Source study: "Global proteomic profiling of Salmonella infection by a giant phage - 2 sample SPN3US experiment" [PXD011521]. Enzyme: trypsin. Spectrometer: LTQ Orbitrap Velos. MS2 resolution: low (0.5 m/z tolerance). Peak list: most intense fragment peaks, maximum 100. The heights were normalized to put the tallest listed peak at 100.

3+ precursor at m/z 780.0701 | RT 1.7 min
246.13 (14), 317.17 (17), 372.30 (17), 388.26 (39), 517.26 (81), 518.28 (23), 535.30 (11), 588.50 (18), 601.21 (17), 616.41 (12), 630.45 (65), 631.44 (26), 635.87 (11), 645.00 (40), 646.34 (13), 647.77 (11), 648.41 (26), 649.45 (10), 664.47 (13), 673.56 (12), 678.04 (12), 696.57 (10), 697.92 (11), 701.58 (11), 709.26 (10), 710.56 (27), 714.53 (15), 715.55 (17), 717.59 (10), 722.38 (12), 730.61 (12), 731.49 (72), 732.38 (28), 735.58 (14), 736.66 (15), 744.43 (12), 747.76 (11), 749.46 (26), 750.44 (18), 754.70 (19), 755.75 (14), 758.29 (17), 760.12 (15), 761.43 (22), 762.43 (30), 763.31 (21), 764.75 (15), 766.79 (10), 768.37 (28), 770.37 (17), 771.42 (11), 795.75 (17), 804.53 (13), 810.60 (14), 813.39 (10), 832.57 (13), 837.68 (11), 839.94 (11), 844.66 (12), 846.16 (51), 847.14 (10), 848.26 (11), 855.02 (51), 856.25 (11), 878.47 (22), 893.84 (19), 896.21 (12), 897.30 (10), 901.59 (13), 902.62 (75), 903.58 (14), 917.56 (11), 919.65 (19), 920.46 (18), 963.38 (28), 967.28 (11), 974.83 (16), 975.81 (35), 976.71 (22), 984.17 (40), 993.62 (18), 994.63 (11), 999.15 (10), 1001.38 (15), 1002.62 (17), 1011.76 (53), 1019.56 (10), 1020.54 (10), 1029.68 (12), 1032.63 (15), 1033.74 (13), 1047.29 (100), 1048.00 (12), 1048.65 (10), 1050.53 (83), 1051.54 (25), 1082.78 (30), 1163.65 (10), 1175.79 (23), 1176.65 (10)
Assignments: y2 246.13, y3 317.17, b4 372.30, y4 388.26, y5 517.26, b5 535.30, b11++ 588.50, y6 630.45, y6 isotope 631.44, b12++ 645.00, y12++ 646.34, b6 648.41, b6 isotope 649.45, b13++ 673.56, y13++ 710.56, y7 731.49, b7 749.46, y15++ or b15-H2O++ 795.75, b15++ 804.53, y16++ 846.16, b16++ 855.02, y8 878.47, b9-H2O 901.59, y17++ 902.62, b9 919.65, y18++ 984.17, y9 993.62, y9 isotope 994.63, b19++ 1011.76, b20++ 1047.29, y10 1050.53, y10 isotope 1051.54, b21++ 1082.78, y11 1163.65
Best candidate: NTGVYLTGLQQLGDFTLEAAAR (prob. 99%)
Modifications: none; Theoretical neutral mass: 2337.1965 Da; Explained intensity: 54%; Cleavages seen: 17 of 21; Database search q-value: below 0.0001; Observed mass: 2337.188 Da